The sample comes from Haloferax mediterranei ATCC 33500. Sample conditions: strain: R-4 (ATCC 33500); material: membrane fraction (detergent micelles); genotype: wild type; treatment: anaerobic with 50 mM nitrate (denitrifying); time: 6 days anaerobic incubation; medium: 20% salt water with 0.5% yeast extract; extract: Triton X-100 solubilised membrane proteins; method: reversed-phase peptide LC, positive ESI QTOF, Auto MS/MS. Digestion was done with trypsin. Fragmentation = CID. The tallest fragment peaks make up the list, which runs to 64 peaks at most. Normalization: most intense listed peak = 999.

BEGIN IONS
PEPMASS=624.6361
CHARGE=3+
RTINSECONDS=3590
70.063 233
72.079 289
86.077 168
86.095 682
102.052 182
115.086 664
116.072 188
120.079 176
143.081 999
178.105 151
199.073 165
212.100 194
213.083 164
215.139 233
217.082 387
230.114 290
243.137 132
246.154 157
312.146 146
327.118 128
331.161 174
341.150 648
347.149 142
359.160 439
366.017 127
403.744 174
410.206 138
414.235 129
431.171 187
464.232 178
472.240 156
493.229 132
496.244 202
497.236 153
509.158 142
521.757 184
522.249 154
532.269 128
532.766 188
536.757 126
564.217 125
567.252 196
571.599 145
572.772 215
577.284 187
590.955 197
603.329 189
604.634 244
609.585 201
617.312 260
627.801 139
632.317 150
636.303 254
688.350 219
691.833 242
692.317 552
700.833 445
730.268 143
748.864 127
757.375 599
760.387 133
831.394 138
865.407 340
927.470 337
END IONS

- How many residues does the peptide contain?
  The peptide is 17 residues long.

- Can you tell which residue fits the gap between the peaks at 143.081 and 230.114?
  A gap of 87.033 fits serine (S), residue mass 87.032.

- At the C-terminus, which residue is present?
  R, that is, arginine.

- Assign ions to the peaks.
  70.06 [Imm-P], 72.08 [Imm-V], 86.10 [Imm-L/I], 115.09 [a(1)], 143.08 [b(1)], 212.10 [b(2)-H2O], 217.08 [internal SE], 230.11 [b(2)], 246.15 [y(2)], 331.16 [a(3)], 341.15 [b(3)-H2O], 359.16 [b(3)], 472.24 [b(4)], 521.76 [y(10)++], 617.31 [y(5)], 627.80 [y(12)-NH3++], 636.30 [y(12)++], 688.35 [y(6)], 691.83 [y(13)-H2O++], 692.32 [y(13)-NH3++], 700.83 [y(13)++], 748.86 [y(14)-NH3++], 757.38 [y(14)++], 865.41 [y(16)++], 927.47 [y(9)]

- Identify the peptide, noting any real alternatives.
  - [+43.0058]-VSEIEQTDPAAAAYHAR [90%]

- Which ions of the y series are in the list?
  y2, y5, y6, y9, y10, y12, y13, y14 and y16.